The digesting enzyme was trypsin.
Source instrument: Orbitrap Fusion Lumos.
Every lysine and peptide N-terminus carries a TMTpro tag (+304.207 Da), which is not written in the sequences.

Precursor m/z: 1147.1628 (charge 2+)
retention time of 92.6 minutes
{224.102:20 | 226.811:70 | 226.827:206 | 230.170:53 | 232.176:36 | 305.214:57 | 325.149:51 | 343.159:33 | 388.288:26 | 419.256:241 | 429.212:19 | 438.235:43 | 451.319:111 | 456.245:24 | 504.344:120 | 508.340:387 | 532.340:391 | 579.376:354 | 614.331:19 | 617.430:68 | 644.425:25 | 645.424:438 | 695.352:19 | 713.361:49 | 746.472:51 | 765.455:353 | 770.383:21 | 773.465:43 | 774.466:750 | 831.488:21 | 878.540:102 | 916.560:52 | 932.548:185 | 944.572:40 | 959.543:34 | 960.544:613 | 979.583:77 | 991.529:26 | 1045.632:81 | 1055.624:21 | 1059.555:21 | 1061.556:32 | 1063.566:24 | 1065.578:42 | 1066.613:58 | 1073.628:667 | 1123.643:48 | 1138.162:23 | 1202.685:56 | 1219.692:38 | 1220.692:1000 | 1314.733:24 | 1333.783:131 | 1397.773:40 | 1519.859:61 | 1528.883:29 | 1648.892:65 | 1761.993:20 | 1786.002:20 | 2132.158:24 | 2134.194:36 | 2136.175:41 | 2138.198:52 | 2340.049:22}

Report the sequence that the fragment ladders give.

The precursor appears at m/z 1147.1628 with charge 2+; its neutral mass is 2292.311 Da.

y ladder, starting at 19.018 for water plus a proton, read from the C-terminus:
y1 451.319: +432.301 = K(+304.21)
y2 508.340: +57.021 = G
y3 579.376: +71.036 = A
y4 765.455: +186.079 = W
y5 878.540: +113.085 = L/I
y6 979.583: +101.043 = T
y7 1066.613: +87.030 = S
y8 1123.643: +57.030 = G
y9 1220.692: +97.049 = P
y10 1333.783: +113.091 = L/I
y11 1519.859: +186.076 = W
y12 1648.892: +129.033 = E
y13 1761.993: +113.101 = L/I
From the final y ion to the full peptide (MH+): 531.33 = a gap, perhaps L/I + N, or Q + V, after taking off the terminal +304.21

b series, reading in from the N-terminus, initial value a proton (1.007):
b1 419.256: +418.249 = N with the terminal +304.21
b2 532.340: +113.084 = L/I
b3 645.424: +113.084 = L/I
b4 774.466: +129.042 = E
b5 960.544: +186.078 = W
b6 1073.628: +113.084 = L/I
b? 1314.733: +241.105 = a gap, left open

We match the spectrum to NLIEWLPGSTIWAGK, calculated mass 2292.313 Da. The mass differences alone cannot distinguish L from I.

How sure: 0.99
Annotated peaks: 305.214 intact tag | 343.159 internal-PGST | 419.256 b1 | 429.212 internal-IEW | 451.319 y1 | 456.245 internal-PGSTI | 504.344 a2 | 508.340 y2 | 532.340 b2 | 579.376 y3 | 617.430 a3 | 645.424 b3 | 746.472 a4 | 765.455 y4 | 774.466 b4 | 878.540 y5 | 932.548 a5 | 960.544 b5 | 979.583 y6 | 1045.632 a6 | 1055.624 b6-H2O | 1066.613 y7 | 1073.628 b6 | 1123.643 y8 | 1138.162 precursor-H2O^2 | 1202.685 y9-H2O | 1220.692 y9 | 1314.733 b9 | 1333.783 y10 | 1397.773 b10-H2O | 1519.859 y11 | 1648.892 y12 | 1761.993 y13